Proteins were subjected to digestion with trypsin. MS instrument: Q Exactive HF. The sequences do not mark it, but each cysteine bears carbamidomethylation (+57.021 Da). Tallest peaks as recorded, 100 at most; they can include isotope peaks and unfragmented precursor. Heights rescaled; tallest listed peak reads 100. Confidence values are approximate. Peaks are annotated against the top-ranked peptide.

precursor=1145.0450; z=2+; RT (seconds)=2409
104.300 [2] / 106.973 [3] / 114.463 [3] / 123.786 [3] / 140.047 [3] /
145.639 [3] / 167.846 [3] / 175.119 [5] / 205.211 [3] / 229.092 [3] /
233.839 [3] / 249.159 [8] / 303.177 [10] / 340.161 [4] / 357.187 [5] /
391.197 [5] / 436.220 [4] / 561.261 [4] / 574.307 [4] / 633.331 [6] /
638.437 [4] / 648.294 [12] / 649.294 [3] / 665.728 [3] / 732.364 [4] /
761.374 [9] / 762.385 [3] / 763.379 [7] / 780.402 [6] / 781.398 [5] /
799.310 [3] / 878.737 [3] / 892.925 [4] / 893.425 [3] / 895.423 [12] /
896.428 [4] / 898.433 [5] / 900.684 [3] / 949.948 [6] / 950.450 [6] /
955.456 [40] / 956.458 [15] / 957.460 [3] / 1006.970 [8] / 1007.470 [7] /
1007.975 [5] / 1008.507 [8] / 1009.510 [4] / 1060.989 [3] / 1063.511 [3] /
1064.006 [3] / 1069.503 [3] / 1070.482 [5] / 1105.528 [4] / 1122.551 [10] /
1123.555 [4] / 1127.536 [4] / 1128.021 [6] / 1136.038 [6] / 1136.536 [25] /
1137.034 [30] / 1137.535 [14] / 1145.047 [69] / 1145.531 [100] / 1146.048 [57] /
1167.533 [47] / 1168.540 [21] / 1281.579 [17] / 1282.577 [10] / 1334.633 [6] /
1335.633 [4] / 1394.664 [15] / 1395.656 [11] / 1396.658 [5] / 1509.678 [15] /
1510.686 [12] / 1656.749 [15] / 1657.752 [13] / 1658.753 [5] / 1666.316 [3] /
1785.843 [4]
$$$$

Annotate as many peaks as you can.
175.119 (y1), 229.092 (int(NN)), 249.159 (a2), 303.177 (y2), 357.187 (int(NNK)), 391.197 (b3), 561.261 (y4), 633.331 (b5), 648.294 (y5), 649.294 (y5 iso1), 761.374 (y6), 762.385 (y6 iso1), 763.379 (b6-NH3), 780.402 (b6), 781.398 (b6 iso1), 892.925 (y15^2+), 893.425 (y15^2+ iso1), 895.423 (b7), 896.428 (b7 iso1), 898.433 (y7), 949.948 (y16^2+), 950.450 (y16^2+ iso1), 955.456 (y8), 956.458 (y8 iso1), 957.460 (y8 iso2), 1006.970 (y17^2+), 1007.470 (y17^2+ iso1), 1007.975 (y17^2+ iso2), 1008.507 (b8), 1009.510 (b8 iso1), 1063.511 (y18^2+), 1064.006 (y18^2+ iso1), 1070.482 (y9), 1105.528 (b9-NH3), 1122.551 (b9), 1123.555 (b9 iso1), 1136.038 (precursor-H2O^2+), 1136.536 (precursor-NH3^2+), 1137.034 (precursor-NH3^2+ iso1), 1137.535 (precursor-NH3^2+ iso2), 1145.047 (precursor^2+), 1167.533 (y10), 1168.540 (y10 iso1), 1281.579 (y11), 1282.577 (y11 iso1), 1334.633 (b11), 1335.633 (b11 iso1), 1394.664 (y12), 1395.656 (y12 iso1), 1396.658 (y12 iso2), 1509.678 (y13), 1510.686 (y13 iso1), 1656.749 (y14), 1657.752 (y14 iso1), 1658.753 (y14 iso2)

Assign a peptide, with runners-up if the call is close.
YLNNKFDLNPDGHLSEEQR
Match confidence: 0.99

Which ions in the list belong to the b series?
b3, b5, b6, b7, b8, b9 and b11.

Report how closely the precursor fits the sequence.
The calculated m/z comes out at 1145.0484, for an error of -2.9 ppm.

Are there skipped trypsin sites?
The peptide has 1, after K5.